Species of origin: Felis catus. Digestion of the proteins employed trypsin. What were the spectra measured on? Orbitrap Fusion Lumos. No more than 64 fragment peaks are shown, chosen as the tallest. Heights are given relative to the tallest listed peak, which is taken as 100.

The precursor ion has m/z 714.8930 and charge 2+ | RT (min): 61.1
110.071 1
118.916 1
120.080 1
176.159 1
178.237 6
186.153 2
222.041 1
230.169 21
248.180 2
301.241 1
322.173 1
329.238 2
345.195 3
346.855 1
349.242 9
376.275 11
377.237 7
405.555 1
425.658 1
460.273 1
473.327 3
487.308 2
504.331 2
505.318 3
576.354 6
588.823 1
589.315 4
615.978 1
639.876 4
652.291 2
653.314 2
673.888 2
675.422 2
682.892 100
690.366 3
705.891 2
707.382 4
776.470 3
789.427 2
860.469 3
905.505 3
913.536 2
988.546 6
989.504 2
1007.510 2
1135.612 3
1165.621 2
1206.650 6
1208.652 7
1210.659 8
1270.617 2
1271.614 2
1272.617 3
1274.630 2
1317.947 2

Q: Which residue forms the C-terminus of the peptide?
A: K, lysine.

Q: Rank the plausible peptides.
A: (+229.16)-FM(+15.99)ETVAEK(+229.16), almost certain, 99%

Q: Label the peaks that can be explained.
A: precursor-CH4SO++ = 682.89, whole tag = 230.17, y_1+ = 376.28, a_1+ = 349.24, b_1+ = 377.24, y_3+ = 576.35, y_7-CH4SO+ = 988.55, b_3-CH4SO+ = 589.32, y_5+ = 776.47, y_6+ = 905.51, b_6-CH4SO+ = 860.47, y_2+ = 505.32, b_4-CH4SO+ = 690.37, b_5-CH4SO+ = 789.43, b_7-CH4SO+ = 989.50, y_4+ = 675.42, b_3+ = 653.31, precursor-H2O++ = 705.89, y_2-H2O+ = 487.31, b_2-CH4SO+ = 460.27, immonium F = 120.08

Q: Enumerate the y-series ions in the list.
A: y1, y2, y3, y4, y5 and y6.

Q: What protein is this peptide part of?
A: Clusterin (CLU, A0ABI7ZKA1), residues 439 to 446.

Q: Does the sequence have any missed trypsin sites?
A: None.

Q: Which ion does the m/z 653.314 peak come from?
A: Assignment for m/z 653.314: b_3+, i.e. the first 3 residues (FME), charge 1+.